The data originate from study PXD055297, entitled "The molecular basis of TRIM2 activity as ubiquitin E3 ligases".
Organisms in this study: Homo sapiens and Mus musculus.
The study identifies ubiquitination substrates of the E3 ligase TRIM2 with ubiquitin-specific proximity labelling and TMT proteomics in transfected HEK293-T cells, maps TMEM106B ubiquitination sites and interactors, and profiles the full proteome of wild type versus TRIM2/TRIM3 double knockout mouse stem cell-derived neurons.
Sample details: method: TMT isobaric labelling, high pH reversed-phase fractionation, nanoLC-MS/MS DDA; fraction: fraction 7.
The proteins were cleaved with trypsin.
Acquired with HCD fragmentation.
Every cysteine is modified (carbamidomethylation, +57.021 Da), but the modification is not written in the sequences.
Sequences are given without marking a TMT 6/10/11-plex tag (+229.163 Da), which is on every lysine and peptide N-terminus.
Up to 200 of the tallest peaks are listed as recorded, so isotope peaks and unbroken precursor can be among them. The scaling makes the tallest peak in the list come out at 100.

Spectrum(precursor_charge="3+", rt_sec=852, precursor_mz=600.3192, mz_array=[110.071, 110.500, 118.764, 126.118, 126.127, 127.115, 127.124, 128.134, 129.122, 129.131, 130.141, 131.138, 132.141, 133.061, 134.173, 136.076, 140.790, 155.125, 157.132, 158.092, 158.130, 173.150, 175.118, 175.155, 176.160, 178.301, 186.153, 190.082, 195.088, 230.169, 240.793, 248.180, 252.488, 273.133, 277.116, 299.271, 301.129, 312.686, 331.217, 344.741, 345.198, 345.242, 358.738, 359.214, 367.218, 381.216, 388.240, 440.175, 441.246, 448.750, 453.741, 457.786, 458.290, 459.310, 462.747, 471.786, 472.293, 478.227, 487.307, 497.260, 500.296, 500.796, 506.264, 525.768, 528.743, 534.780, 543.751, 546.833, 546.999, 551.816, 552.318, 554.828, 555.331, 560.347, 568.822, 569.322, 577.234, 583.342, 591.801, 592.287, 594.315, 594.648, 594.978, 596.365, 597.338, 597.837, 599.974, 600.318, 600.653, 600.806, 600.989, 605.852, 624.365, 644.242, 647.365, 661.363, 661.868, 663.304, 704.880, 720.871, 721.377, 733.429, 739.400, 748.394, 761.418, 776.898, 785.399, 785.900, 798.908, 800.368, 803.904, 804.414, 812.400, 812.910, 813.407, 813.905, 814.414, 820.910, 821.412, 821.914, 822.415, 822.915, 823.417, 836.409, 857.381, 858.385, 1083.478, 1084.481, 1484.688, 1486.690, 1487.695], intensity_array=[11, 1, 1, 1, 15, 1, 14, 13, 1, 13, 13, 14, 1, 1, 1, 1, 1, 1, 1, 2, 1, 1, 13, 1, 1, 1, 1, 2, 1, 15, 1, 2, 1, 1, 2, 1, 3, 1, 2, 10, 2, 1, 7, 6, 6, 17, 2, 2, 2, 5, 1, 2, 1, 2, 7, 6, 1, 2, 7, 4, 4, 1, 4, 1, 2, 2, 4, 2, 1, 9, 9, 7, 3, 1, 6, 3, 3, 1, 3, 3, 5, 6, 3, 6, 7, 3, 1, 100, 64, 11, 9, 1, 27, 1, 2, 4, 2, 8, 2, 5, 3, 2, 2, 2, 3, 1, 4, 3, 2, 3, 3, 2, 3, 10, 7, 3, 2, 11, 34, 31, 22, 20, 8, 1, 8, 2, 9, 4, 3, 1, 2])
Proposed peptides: {"EKPEGHGQSSER": "very high"}
Precursor error: -1.0 ppm; Cleavages seen: 10 of 11; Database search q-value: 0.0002; From protein: Nuclear speckle splicing regulatory protein 1 (Nsrp1, Q5NCR9); Organism: Mus musculus; Measured neutral mass: 1797.936 Da
Labelled peaks: imm H (110.07), tag reporter (126.12), tag reporter (126.13), tag reporter (127.12), tag reporter (128.13), tag reporter (129.13), tag reporter (130.14), tag reporter (131.14), tag reporter 13C (132.14), y1-NH3 (158.09), y1 (175.12), cleaved tag (230.17), a1 (331.22), b2 2+ (358.74), b1 (359.21), b4 2+ (471.79), y4 (478.23), b5 2+ (500.30), b5 2+ 13C (500.80), b6 2+ (568.82), b6 2+ 13C (569.32), precursor-H2O 3+ (594.32), precursor-NH3 3+ (594.65), precursor-NH3 3+ 13C (594.98), b7 2+ (597.34), b7 2+ 13C (597.84), precursor 3+ (600.32), precursor 3+ 13C (600.65), precursor 3+ 13C2 (600.99), b8 2+ (661.36), b8 2+ 13C (661.87), y6 (663.30), b9 2+ (704.88), y11 2+ (720.87), y11 2+ 13C (721.38), b10-H2O 2+ (739.40), b10 2+ (748.39), y7 (800.37), b11-H2O 2+ (803.90), b11 2+ (812.91), b11 2+ 13C (813.41), b11 2+ 13C2 (813.91), b11 2+ 13C3 (814.41), y8 (857.38), y8 13C (858.39), y10 (1083.48), y10 13C (1084.48)